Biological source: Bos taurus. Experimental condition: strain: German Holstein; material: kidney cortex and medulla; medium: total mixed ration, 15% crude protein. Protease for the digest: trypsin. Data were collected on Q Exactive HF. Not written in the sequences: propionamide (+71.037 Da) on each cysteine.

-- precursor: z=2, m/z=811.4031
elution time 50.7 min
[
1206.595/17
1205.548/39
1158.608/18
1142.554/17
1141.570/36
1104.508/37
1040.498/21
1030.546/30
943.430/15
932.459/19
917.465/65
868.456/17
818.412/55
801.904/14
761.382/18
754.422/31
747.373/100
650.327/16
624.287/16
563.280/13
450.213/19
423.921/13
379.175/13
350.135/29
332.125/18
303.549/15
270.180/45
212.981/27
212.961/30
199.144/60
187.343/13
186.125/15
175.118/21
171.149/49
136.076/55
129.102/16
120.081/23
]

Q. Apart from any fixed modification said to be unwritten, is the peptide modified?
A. Yes, modified as follows: oxidation on M15.

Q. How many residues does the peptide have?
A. Number of residues: 16.

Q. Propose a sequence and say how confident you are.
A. VVAFTGDNPASLAGM[Oxidation]R
Reliability: 0.99

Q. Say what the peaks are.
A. 120.081 immonium F; 171.149 a2; 175.118 y1; 199.144 b2; 270.180 b3; 379.175 y3; 450.213 y4; 650.327 y6; 754.422 y8-CH4SO; 818.412 y8; 868.456 y9-CH4SO; 932.459 y9; 1104.508 y11; 1205.548 y12
Probably mixed in: EGYLQIGVNTQAAEK, 2+, precursor 810.91. Ions: 350.135 b3; 761.382 b7; 917.465 y9; 1030.546 y10; 1158.608 y11